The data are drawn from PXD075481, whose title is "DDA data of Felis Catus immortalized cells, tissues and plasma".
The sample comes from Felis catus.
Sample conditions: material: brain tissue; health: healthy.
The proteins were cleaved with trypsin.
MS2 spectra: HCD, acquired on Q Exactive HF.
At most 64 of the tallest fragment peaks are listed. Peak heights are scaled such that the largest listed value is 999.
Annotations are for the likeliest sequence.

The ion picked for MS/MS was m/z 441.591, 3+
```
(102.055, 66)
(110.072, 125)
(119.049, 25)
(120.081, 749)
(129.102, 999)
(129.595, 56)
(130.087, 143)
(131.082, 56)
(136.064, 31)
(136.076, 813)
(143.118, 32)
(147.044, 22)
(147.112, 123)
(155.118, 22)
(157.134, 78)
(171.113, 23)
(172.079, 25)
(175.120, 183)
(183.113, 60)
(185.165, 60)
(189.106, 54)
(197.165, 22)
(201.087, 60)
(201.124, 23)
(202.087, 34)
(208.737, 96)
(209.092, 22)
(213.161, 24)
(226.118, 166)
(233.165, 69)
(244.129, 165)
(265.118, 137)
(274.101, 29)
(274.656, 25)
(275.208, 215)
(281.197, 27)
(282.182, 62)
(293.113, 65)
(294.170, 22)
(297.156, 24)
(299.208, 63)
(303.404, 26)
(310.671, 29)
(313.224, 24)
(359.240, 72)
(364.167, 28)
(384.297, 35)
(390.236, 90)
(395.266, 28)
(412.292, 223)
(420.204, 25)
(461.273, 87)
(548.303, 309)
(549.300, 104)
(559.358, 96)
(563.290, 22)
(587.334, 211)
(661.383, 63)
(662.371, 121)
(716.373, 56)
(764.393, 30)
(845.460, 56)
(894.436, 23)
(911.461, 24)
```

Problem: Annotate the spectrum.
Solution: 147.112 y1 +K; 275.208 y2 +K; 390.236 y3 +D; 461.273 y4 +A; 548.303 y5 +S; 274.656 y5(2+); 661.383 y6 +L; 764.393 y7 +C; 911.461 y8 +F; 299.208 b3 +KAV; 412.292 b4 +I; 559.358 b5 +F; 662.371 b6 +C; 129.102 y1-H2O; 130.087 y1-NH3; 129.595 y2-NH3(2+); 894.436 y8-NH3; 183.113 b2-NH3; 281.197 b3-H2O; 282.182 b3-NH3; 395.266 b4-NH3; 845.460 b8-NH3; 384.297 a4; 274.101 int(SAD); 364.167 int(IFC); 120.081 imm(F)

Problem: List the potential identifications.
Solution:
  KAVIFCLSADKK | 0.99

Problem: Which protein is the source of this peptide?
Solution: ADF-H domain-containing protein (DSTN, A0ABI7VVZ3), residues 51 to 62.

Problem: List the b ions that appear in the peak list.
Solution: b3, b4, b5 and b6.

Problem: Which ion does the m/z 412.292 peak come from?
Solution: Ion: b4. m/z: 412.292. Corresponds to the first 4 residues (KAVI), charge 1+.